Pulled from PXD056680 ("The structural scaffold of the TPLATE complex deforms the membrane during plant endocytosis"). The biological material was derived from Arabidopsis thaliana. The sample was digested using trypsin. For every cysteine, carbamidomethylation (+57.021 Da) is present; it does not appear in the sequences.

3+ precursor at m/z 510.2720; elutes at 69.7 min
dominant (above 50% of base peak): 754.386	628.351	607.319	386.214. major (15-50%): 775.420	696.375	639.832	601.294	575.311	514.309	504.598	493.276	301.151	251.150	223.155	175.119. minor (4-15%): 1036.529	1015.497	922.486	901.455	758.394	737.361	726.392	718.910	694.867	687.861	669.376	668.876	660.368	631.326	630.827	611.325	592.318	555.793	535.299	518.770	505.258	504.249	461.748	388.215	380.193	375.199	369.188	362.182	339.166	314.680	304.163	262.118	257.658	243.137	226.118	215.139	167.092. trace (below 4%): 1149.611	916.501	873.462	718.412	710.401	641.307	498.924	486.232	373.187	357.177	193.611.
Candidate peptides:
1. HLELNFFNKPNR (confidence 0.99)
Formula: C70H105N21O18
Mass error: -0.3 ppm
Cleavages seen: 10 of 11
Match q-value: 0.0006
Residues whose order the peaks leave open: P10-N11
Peak labels:
y1: 175.12
y3++: 193.61
a2: 223.16
b2: 251.15
y4++: 257.66
internal NF: 262.12
b5++: 304.16
y5++: 314.68
internal ELN-H2O: 339.17
internal ELN: 357.18
b3-H2O: 362.18
y3-NH3: 369.19
internal LNF: 375.20
b3: 380.19
y3: 386.21
y6++: 388.22
y7++: 461.75
b4: 493.28
internal ELNF: 504.25
prec-NH3+++: 504.60
y4: 514.31
y8++: 518.77
y9++: 575.31
b5: 607.32
y5-NH3: 611.33
y5: 628.35
y10-H2O++: 630.83
y10-H2O++ M+1: 631.33
y10++: 639.83
y11-NH3++: 687.86
y11++: 696.38
a6: 726.39
b6-NH3: 737.36
b6: 754.39
y6-NH3: 758.39
y6: 775.42
a7: 873.46
b7: 901.46
y7: 922.49
b8: 1015.50
y8: 1036.53
y9: 1149.61